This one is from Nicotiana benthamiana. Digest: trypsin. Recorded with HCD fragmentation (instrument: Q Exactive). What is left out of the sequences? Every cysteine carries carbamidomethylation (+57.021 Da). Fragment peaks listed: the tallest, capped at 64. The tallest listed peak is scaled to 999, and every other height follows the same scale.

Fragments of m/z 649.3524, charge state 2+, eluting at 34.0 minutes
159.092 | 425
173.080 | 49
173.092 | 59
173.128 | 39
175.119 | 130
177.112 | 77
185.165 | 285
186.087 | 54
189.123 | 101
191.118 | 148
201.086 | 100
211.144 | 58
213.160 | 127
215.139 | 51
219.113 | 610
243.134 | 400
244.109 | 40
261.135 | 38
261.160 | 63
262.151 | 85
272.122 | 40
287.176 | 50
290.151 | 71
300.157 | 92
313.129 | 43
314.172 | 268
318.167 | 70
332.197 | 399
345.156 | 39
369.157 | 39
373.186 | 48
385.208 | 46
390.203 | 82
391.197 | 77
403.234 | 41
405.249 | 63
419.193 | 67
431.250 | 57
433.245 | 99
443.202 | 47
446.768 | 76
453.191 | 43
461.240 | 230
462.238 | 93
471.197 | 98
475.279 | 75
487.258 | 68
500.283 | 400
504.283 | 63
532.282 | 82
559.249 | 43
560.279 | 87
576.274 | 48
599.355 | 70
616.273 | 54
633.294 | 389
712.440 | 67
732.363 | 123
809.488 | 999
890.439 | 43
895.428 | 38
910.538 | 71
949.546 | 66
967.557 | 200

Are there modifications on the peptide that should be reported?
No, nothing to report.

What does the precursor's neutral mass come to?
Neutral mass = 2 × (m/z − 1.00728) = 1296.690 Da.

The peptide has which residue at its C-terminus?
Arginine, R.

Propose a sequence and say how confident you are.
GSWGTPLVPVER
How sure: 0.90

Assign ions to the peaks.
m/z 809.488: y7
m/z 159.092: W immonium
m/z 500.283: y4
m/z 967.557: y9
m/z 175.119: y1
m/z 471.197: b5-H2O
m/z 446.768: y8-H2O++
m/z 475.279: y9-H2O++
m/z 910.538: y8
m/z 599.355: y5
m/z 712.440: y6
m/z 949.546: y9-H2O
m/z 405.249: y7++
m/z 313.129: b3-H2O
m/z 403.234: y3
m/z 345.156: internal WGT

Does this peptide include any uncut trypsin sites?
Zero missed sites.

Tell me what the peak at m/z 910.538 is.
That's y8 at m/z 910.538, in other words the last 8 residues (TPLVPVER), charge 1+.